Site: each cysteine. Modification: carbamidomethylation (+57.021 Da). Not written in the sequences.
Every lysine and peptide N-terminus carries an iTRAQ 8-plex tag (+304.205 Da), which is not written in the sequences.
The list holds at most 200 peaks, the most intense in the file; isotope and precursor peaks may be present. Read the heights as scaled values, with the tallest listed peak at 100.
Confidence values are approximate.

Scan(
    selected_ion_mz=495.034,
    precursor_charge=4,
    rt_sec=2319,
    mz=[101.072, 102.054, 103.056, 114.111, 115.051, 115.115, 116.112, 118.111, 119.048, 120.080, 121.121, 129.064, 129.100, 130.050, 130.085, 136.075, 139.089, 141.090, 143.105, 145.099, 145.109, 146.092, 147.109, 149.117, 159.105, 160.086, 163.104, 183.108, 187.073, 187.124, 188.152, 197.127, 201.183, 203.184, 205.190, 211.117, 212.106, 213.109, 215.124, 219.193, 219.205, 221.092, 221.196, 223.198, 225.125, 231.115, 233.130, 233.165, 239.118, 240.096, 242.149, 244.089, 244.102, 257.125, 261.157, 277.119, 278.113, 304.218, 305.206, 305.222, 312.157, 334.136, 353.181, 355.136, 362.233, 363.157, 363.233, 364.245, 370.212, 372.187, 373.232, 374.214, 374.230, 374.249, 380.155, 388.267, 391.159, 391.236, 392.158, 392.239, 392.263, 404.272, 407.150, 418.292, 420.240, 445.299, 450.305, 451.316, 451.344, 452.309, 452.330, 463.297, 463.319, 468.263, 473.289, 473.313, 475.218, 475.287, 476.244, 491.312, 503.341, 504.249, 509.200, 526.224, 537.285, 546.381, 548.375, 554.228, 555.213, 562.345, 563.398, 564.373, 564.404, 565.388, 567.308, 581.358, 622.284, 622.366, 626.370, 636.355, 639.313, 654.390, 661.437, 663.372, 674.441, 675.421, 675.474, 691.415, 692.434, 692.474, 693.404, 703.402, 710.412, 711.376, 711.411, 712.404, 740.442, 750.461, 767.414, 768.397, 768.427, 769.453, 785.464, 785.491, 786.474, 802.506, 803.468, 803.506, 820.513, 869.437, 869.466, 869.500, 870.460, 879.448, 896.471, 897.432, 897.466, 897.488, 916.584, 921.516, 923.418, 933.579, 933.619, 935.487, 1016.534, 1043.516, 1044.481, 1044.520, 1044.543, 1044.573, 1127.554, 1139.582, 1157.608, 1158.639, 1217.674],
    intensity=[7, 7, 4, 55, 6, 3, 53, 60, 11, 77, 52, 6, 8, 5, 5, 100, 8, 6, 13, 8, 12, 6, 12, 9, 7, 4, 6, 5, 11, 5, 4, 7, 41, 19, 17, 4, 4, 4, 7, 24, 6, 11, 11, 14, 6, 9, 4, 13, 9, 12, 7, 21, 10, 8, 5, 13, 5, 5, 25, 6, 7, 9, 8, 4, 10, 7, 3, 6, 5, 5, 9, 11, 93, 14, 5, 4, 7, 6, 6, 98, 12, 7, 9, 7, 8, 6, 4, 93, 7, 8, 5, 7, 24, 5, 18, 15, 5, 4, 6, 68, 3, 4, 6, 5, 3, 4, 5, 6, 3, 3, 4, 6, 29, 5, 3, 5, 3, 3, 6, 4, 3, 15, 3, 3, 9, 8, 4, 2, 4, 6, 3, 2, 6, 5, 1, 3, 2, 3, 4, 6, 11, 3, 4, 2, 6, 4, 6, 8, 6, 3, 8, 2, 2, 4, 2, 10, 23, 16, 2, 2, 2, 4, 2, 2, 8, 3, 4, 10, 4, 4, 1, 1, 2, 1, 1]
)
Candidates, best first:
- SVYGGEFIQQLK 0.99
Modified residues: only the fixed ones | Monoisotopic mass: 1976.1192 Da | Backbone bonds with an ion: 9 of 11 | Organism: Felis catus | Precursor neutral mass: 1976.107 Da
Interpreted peaks: 101.072 immonium Q, 102.054 immonium E, 114.111 reporter, 115.115 reporter, 116.112 reporter, 118.111 reporter, 121.121 reporter, 136.075 immonium Y, 278.113 int. YGG, 364.245 a1, 391.159 int. GGEF, 392.239 b1, 451.316 y1, 463.319 a2, 491.312 b2, 564.404 y2, 626.370 a3, 636.355 b3-H2O, 675.421 y3-NH3, 692.474 y3, 768.427 b5, 802.506 y4-H2O, 803.506 y4-NH3, 820.513 y4, 869.466 a6, 879.448 b6-H2O, 897.466 b6, 916.584 y5-NH3, 933.619 y5, 1016.534 a7, 1044.520 b7, 1139.582 b8-H2O, 1157.608 b8

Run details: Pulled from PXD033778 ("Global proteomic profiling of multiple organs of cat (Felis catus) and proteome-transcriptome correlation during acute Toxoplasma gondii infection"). Species: Felis catus. Proteins were proteolysed with trypsin. MS instrument: TripleTOF 5600.